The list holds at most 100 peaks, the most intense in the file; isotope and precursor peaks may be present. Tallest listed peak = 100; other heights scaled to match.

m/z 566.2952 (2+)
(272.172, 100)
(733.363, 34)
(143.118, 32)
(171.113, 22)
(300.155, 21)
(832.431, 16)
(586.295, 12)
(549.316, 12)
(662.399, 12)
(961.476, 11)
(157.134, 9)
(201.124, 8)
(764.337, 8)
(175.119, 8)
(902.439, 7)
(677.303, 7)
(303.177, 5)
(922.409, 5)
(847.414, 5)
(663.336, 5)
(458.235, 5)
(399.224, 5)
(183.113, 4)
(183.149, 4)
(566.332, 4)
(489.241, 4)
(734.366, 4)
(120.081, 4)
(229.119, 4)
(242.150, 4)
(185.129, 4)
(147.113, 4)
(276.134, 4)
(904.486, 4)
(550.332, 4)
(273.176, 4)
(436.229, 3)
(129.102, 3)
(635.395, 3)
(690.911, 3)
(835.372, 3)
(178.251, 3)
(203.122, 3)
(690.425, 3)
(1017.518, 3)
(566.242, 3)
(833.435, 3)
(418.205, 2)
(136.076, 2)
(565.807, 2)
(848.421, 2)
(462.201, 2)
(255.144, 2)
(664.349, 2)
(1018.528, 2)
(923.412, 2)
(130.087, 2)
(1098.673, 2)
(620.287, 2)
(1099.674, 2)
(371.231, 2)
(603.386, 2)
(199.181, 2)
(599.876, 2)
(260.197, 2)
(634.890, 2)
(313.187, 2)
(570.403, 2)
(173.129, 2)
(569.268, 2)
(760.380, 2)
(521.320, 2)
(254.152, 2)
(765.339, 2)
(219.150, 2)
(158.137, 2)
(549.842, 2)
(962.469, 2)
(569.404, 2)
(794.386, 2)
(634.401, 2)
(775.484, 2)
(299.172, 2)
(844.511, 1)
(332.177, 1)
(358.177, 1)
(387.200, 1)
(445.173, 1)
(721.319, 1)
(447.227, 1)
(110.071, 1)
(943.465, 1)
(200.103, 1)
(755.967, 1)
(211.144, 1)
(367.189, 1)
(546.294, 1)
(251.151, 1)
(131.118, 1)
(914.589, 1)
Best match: GLEVFQADPR (very high)
Modifications: none; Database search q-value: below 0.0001; Measured neutral mass: 1130.576 Da; Residues whose order the peaks leave open: G1-L2
Peak identities: 175.119: y1+, 272.172: y2+, 387.200: y3+, 458.235: y4+, 586.295: y5+, 733.363: y6+, 367.189: y6++, 832.431: y7+, 961.476: y8+, 171.113: b2+, 300.155: b3+, 399.224: b4+, 546.294: b5+, 255.144: y2-NH3+, 569.268: y5-NH3+, 358.177: y6-H2O++, 943.465: y8-H2O+, 143.118: a2+, 371.231: a4+, 200.103: int. QA, 201.124: int. EV-CO, 229.119: int. EV, 276.134: int. FQ, 462.201: int. FQAD, 120.081: imm F, 273.176: y2+ isotope, 734.366: y6+ isotope, 833.435: y7+ isotope
Probably co-isolated: IHGGAIIISASGMADAGR (3+, m/z 566.29): 251.151: b2+, 303.177: y3+, 418.205: y4+, 436.229: b5+, 489.241: y5+, 549.316: b6+, 620.287: y6+, 662.399: b7+, 677.303: y7+, 764.337: y8+, 775.484: b8+, 835.372: y9+, 922.409: y10+

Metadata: The origin of the sample is Moorella thermoacetica ATCC 39073. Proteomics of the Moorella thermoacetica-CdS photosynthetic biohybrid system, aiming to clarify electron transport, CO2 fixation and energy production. Experimental condition: strain: ATCC 39073. Cleavage enzyme: trypsin. Acquired on Orbitrap Fusion Lumos with HCD.